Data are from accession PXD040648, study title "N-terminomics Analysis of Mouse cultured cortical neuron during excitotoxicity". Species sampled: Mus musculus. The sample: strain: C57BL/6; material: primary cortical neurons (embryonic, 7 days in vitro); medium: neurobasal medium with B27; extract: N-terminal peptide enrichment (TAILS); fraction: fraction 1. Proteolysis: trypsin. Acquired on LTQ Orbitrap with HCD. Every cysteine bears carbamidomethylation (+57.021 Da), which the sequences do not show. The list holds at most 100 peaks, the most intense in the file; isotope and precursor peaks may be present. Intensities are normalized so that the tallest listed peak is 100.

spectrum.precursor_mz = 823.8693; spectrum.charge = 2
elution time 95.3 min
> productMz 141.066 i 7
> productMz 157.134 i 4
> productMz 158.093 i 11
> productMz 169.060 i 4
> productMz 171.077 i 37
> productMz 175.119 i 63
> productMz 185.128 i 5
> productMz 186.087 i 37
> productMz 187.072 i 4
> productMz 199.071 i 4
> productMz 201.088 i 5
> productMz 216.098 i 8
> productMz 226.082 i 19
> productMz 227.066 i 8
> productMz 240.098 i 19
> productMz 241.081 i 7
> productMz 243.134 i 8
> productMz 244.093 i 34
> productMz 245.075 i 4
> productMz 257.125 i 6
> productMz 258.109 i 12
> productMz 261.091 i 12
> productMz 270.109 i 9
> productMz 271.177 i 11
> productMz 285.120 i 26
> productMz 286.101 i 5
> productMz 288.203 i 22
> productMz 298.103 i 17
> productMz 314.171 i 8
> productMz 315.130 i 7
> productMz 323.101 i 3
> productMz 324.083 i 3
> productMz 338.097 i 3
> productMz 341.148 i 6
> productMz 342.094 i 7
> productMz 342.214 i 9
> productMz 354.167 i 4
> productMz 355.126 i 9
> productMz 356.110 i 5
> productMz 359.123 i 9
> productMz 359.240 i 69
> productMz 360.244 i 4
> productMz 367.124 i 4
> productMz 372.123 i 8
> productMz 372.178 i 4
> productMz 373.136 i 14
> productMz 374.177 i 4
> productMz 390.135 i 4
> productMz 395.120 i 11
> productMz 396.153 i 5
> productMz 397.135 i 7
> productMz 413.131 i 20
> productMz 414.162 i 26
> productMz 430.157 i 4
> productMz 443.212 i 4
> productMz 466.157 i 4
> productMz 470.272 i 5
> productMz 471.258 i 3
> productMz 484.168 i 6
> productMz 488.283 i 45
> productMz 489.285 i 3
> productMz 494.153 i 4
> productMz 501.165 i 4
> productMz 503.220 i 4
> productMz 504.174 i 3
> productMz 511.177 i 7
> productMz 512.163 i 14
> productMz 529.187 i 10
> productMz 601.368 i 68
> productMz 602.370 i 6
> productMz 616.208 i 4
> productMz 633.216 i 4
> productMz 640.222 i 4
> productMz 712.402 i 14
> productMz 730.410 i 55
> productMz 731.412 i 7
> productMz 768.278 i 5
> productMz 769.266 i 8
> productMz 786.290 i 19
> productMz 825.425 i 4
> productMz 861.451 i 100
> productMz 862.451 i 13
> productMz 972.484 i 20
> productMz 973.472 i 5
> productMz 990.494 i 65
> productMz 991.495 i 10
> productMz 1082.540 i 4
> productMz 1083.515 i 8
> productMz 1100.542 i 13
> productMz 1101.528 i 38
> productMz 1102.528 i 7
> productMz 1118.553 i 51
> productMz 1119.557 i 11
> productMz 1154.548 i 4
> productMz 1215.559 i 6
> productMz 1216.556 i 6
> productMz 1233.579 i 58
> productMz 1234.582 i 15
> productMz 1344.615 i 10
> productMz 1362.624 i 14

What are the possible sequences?
(+42.01)-GANEDQEMELEALR
Estimated confidence: high

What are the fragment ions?
- y1, 175.119
- y2, 288.203
- y3, 359.240
- y4, 488.283
- y5, 601.368
- y6, 730.410
- y7, 861.451
- y8, 990.494
- y9, 1118.553
- y10, 1233.579
- y11, 1362.624
- b2, 171.077
- b3, 285.120
- b4, 414.162
- b5, 529.187
- b7, 786.290
- y1-NH3, 158.093
- y2-NH3, 271.177
- y3-NH3, 342.214
- y4-H2O, 470.272
- y4-NH3, 471.258
- y6-H2O, 712.402
- y8-H2O, 972.484
- y8-NH3, 973.472
- y9-H2O, 1100.542
- y9-NH3, 1101.528
- y10-H2O, 1215.559
- y10-NH3, 1216.556
- y11-H2O, 1344.615
- b4-H2O, 396.153
- b4-NH3, 397.135
- b5-H2O, 511.177
- b5-NH3, 512.163
- b6-NH3, 640.222
- b7-H2O, 768.278
- b7-NH3, 769.266
- a3, 257.125
- internal AL-CO, 157.134
- internal AL, 185.128
- internal AN, 186.087
- internal EA, 201.088
- internal NE-CO, 216.098
- internal NE-H2O, 226.082
- internal ED-H2O, 227.066
- internal QE-H2O, 240.098
- internal EL, 243.134
- internal NE, 244.093
- internal ED, 245.075
- internal QE, 258.109
- internal EM, 261.091
- internal LEA, 314.171
- internal ANE, 315.130
- internal ELE-H2O, 354.167
- internal EDQ-H2O, 355.126
- internal NED, 359.123
- internal EME-H2O, 372.123
- internal ELE, 372.178
- internal EDQ, 373.136
- internal MEL, 374.177
- internal EME, 390.135
- internal ANED, 430.157
- internal ELEA, 443.212
- internal EMEL, 503.220
- internal DQEM, 504.174
- y3+i, 360.244
- y4+i, 489.285
- y5+i, 602.370
- y6+i, 731.412
- y7+i, 862.451
- y8+i, 991.495
- y9-NH3+i, 1102.528
- y9+i, 1119.557
- y10+i, 1234.582

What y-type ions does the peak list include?
y1, y2, y3, y4, y5, y6, y7, y8, y9, y10 and y11.

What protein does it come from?
RWD domain-containing protein 4 (Rwdd4, Q9CPR1), residues 2 to 15 (shared; other genes: 1).

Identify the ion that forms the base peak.
The peak at m/z 861.451 is y7: the last 7 residues (MELEALR), charge 1+.

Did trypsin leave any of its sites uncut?
None.